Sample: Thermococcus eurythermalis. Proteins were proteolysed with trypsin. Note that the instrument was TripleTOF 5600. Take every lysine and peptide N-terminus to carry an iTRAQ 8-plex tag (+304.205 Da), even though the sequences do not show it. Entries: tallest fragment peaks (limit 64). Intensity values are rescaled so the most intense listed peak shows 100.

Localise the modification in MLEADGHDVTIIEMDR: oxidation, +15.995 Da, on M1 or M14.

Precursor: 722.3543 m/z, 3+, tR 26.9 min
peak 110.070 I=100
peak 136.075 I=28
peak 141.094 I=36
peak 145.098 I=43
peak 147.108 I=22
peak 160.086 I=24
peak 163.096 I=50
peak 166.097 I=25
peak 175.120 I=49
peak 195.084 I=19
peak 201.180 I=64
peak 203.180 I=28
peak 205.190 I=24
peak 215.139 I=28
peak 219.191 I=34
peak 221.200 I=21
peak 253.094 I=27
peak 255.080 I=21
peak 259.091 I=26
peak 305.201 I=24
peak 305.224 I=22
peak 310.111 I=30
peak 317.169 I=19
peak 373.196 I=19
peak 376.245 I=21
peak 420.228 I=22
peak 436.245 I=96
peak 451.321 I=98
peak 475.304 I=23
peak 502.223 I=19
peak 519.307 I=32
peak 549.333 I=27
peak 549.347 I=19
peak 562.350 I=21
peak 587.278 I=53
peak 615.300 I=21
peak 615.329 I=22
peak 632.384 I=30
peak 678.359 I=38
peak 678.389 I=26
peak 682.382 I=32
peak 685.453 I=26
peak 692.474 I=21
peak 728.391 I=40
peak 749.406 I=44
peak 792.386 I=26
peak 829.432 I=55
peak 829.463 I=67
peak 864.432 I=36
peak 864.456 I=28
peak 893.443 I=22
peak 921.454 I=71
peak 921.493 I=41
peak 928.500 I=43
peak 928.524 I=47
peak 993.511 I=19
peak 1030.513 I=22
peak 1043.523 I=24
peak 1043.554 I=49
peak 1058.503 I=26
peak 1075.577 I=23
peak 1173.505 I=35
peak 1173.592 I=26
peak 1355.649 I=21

Modified at M14: MLEADGHDVTIIEM[Oxidation]DR. Evidence: b1 at 436.245, b8²⁺ at 587.278 and b6 at 921.454. Fits M14. Does not fit M1.

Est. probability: 99%
Fragment matches: H immonium = 110.070; y1 = 175.120; internal DGH = 310.111; b1 = 436.245; y4-CH4SO = 502.223; b2 = 549.333; b8²⁺ = 587.278; b3 = 678.389; y6-CH4SO = 728.391; b4 = 749.406; y6 = 792.386; y7-CH4SO = 829.432; b5 = 864.432; y7 = 893.443; b6 = 921.454; y8-CH4SO = 928.500; y9-CH4SO = 1043.523; b7 = 1058.503; b10-H2O = 1355.649